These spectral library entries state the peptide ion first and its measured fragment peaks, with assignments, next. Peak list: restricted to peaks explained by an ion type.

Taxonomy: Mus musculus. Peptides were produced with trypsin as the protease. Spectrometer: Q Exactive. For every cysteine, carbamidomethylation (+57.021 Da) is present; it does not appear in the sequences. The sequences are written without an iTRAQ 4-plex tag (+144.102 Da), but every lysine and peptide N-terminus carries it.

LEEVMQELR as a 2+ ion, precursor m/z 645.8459
102.055:0.163 (immonium E)
145.108:0.683 (intact tag)
158.092:0.179 (y1-NH3)
175.119:0.829 (y1)
230.198:0.159 (a1)
258.193:0.222 (b1)
271.176:0.134 (y2-NH3)
288.203:0.676 (y2)
387.236:0.148 (b2)
516.278:0.612 (b3)
615.348:0.527 (b4)
637.333:0.210 (precursor-NH3++)
676.345:0.370 (y5)
746.388:0.200 (b5)
775.413:0.488 (y6)
904.455:0.491 (y7)
1033.498:1.000 (y8)
Probability correct: 0.99

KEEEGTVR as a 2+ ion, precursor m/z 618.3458
145.109:0.118 (intact tag)
158.092:0.108 (y1-NH3)
175.119:1.000 (y1)
257.161:0.106 (y2-NH3)
274.187:0.096 (y2)
402.721:0.122 (b4++)
431.230:0.172 (b5++)
432.256:0.486 (y4)
472.751:0.279 (b6-H2O++)
481.757:0.226 (b6++)
531.289:0.115 (b7++)
546.350:0.142 (b2)
561.298:0.307 (y5)
609.342:0.150 (precursor-H2O++)
675.391:0.194 (b3)
690.340:0.245 (y6)
776.438:0.109 (a4)
801.376:0.093 (y7-H2O)
804.438:0.214 (b4)
819.384:0.469 (y7)
861.458:0.151 (b5)
934.505:0.103 (a6)
944.490:0.250 (b6-H2O)
962.502:0.175 (b6)
Probability correct: 0.99

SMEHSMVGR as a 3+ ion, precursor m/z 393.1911
110.071:1.000 (immonium H)
145.109:0.817 (intact tag)
158.093:0.187 (y1-NH3)
175.119:0.383 (y1)
204.146:0.060 (a1)
215.114:0.161 (y2-NH3)
232.141:0.294 (b1)
314.183:0.091 (y3-NH3)
315.146:0.125 (b4++)
331.209:0.210 (y3)
363.182:0.149 (b2)
462.250:0.193 (y4)
464.230:0.156 (a3)
492.225:0.413 (b3)
549.282:0.318 (y5)
Probability correct: 0.99